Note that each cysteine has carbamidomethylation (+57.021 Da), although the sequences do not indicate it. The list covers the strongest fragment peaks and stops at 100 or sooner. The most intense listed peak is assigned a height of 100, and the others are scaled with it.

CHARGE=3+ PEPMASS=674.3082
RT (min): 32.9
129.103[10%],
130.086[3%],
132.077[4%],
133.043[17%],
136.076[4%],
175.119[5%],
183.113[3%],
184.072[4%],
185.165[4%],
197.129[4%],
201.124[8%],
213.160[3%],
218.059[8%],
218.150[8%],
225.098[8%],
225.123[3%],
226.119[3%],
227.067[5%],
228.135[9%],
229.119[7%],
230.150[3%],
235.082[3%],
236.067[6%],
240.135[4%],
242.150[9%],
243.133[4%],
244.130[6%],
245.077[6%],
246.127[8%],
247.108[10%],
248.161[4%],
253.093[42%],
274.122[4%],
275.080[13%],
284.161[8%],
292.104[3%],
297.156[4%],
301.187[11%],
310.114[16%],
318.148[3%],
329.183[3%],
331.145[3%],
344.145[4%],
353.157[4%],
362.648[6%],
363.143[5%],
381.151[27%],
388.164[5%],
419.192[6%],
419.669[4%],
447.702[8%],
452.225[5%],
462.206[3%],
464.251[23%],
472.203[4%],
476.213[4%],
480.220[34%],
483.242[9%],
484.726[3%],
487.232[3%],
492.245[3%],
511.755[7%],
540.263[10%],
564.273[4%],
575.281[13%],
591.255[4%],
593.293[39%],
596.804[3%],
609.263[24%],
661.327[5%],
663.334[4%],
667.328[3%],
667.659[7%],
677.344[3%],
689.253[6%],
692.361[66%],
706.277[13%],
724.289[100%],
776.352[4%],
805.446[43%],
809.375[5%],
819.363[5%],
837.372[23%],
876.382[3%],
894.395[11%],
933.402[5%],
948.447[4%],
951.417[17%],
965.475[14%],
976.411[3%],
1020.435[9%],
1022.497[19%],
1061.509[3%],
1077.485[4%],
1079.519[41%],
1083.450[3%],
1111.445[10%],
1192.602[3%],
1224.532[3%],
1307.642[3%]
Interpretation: not identified

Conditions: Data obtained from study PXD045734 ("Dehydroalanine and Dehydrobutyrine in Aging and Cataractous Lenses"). This sample is of Homo sapiens origin. Sample details: material: lens fiber cells; extract: urea-insoluble fraction. enzyme=trypsin. Acquisition details: instrument Q Exactive, fragmentation HCD.